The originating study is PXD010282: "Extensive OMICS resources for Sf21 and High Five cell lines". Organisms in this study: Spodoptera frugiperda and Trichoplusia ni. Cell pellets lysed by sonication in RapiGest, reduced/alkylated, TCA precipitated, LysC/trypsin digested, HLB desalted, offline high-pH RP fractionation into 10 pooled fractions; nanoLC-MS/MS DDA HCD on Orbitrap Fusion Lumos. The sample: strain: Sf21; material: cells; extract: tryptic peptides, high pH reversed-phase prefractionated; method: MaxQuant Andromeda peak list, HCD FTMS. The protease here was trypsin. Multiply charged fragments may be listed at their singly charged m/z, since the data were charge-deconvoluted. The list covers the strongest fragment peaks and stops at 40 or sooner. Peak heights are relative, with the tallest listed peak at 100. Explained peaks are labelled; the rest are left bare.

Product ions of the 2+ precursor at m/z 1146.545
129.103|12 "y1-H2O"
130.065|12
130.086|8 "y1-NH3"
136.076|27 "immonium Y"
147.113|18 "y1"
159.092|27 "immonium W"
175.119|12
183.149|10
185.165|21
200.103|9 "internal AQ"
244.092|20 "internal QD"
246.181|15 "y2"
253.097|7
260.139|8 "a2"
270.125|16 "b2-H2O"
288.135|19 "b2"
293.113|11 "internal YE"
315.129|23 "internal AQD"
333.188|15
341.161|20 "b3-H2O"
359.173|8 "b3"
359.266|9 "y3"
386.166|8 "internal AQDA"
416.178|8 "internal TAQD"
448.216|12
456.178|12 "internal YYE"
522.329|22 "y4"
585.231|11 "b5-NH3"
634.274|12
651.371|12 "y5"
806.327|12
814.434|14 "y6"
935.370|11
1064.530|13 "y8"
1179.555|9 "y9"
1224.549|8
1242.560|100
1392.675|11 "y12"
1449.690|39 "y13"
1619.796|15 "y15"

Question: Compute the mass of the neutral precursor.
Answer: From (m/z − 1.00728) × 2 we get 2291.075 Da.

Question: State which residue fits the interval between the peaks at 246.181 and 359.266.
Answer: The residue matching the gap of 113.085 is leucine or isoleucine (L/I), residue mass 113.084.

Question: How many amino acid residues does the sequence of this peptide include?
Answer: 21 residues long.

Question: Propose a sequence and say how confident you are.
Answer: WTAQDAGIGGGVDSYYEYLVK, almost certain